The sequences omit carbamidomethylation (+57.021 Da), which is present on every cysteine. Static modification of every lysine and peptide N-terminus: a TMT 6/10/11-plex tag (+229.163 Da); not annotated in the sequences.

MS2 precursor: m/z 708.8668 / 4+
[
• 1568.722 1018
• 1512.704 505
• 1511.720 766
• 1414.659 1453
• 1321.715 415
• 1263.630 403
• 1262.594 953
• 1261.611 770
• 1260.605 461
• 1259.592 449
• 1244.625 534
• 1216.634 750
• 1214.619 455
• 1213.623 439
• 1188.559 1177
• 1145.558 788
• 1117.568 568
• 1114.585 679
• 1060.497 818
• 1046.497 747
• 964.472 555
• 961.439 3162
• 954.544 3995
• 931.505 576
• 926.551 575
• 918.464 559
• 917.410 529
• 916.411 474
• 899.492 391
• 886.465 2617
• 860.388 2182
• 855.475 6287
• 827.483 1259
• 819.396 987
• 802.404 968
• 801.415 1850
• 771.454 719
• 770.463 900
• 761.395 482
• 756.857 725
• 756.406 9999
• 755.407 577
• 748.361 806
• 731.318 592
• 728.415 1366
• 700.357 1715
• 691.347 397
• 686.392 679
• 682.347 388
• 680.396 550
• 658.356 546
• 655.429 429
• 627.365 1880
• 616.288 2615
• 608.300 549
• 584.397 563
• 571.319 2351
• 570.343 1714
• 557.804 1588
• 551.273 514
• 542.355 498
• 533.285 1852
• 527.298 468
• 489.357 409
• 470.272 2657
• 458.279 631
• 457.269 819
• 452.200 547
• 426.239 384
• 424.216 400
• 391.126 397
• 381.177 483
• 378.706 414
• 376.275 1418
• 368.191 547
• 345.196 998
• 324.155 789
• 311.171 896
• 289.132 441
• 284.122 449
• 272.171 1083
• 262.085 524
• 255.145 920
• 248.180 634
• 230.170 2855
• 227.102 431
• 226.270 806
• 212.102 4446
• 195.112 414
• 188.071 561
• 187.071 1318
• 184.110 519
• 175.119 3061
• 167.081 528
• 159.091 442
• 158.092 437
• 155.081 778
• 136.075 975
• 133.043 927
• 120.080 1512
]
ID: GPSVGEVVPNVGPPEGAVTCETPTPR
ID confidence: near certain, 99%
Close rivals: none
PTMs: only the fixed ones
Formula: C119[13C]4H199N32[15N]O41S
Calculated monoisotopic mass: 2831.4326 Da
Matched intensity: 59%
Cleavages seen: 17 of 25
Protein: RNA polymerase II-associated protein 1 (RPAP1, Q9BWH6)
Protein positions: 166-191
Precursor neutral mass: 2831.438 Da
Residues whose order the peaks leave open: G1-V4, P9-V11, P14-E15, G16-A17, P23-T24
Interpreted peaks: immonium C(cam) (133.043), int GP (155.081), y(1)-NH3 (158.092), y(1) (175.119), int GE (187.071), int PP (195.112), int PN (212.102), int PE (227.102), cleaved tag (230.170), y(2)-NH3 (255.145), int TC (262.085), y(2) (272.171), int PEG (284.122), int VPN (311.171), int PPE (324.155), int PNVG (368.191), int GPPE (381.177), int TCE (391.126), y(4) (470.272), b(4) (570.343), y(5) (571.319), b(5) (627.365), y(6)-H2O (682.347), y(6) (700.357), a(6) (728.415), b(6) (756.406), a(7) (827.483), b(7) (855.475), y(7) (860.388), a(8) (926.551), b(8) (954.544), y(8) (961.439), y(9) (1060.497), y(11) (1188.559), b(12) (1321.715), y(13) (1414.659), y(14) (1511.720), y(15) (1568.722)

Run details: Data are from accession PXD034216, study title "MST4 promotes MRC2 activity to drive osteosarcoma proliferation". The sample analysed here came from Homo sapiens. Experimental condition: strain: SaOS-2; material: osteosarcoma cells; tmt mix: MST4 overexpression and empty vector control, three replicates each. The protease used was trypsin. The instrument was Orbitrap Fusion, and the fragmentation method was HCD.